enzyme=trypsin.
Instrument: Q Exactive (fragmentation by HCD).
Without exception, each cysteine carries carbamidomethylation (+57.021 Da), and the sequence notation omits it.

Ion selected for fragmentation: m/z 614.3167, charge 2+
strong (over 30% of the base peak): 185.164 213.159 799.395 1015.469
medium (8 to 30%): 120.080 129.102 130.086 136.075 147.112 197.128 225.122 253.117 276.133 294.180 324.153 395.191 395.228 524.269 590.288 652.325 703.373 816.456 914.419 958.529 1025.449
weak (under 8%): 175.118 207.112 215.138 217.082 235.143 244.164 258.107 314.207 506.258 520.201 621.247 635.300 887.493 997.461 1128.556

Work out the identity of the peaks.
120.080 immonium F
129.102 y1-H2O
130.086 y1-NH3
147.112 y1
185.164 a2
197.128 internal LT-H2O
213.159 b2
215.138 internal LT
217.082 internal TD
258.107 internal QE
276.133 internal FQ
294.180 y2
314.207 b3
395.228 y3
506.258 y4-H2O
520.201 internal DFQE
524.269 y4
635.300 y5-NH3
652.325 y5
799.395 y6
914.419 y7
997.461 y8-H2O
1015.469 y8
1128.556 y9

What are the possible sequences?
VLTDFQETFK
Estimated confidence: 99%
Alternative assignments: none

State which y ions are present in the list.
y1, y2, y3, y4, y5, y6, y7, y8 and y9.

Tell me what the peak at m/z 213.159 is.
m/z 213.159 is b2: the first 2 residues (VL), charge 1+.

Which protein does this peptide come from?
Dolichyl-diphosphooligosaccharide--protein glycosyltransferase subunit OST2 (OST2, P46964), residues 19 to 28.

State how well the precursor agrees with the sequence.
The error is +0.4 ppm relative to the theoretical m/z of 614.3164.